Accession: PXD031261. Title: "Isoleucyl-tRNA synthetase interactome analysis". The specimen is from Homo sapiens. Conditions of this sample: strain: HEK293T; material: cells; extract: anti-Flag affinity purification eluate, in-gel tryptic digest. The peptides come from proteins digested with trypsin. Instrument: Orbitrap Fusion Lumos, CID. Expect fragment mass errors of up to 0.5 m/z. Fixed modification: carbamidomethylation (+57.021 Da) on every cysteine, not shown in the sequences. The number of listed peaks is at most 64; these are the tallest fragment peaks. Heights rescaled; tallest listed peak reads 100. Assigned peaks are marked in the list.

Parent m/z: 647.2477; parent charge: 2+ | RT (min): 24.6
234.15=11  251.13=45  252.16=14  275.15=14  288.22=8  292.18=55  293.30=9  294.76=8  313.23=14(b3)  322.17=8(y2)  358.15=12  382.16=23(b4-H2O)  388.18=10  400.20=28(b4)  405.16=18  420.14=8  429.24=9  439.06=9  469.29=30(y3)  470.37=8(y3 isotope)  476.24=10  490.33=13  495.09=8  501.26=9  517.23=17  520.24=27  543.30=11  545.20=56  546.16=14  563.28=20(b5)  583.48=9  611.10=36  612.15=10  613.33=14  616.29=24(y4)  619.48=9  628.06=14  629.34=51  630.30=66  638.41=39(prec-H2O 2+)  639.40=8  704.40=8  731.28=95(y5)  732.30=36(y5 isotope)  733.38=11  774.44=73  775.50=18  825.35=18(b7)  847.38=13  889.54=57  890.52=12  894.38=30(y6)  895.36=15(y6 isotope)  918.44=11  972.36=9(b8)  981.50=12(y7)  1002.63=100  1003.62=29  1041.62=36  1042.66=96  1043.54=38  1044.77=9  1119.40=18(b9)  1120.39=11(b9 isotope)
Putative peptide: [Gln->pyro-Glu]-QSNSYDM[Oxidation]FM[Oxidation]R
Est. probability: 0.99
Modifications: cyclisation to pyroglutamate on the N-terminus, oxidation on M7 and oxidation on M9 | Chemical formula: C53H76N14O20S2 | Share of listed intensity explained: 28% | Cleavages seen: 7 of 9 | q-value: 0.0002 | Organism: Homo sapiens | Observed mass: 1292.481 Da | Order not shown by the fragments: Q1-N3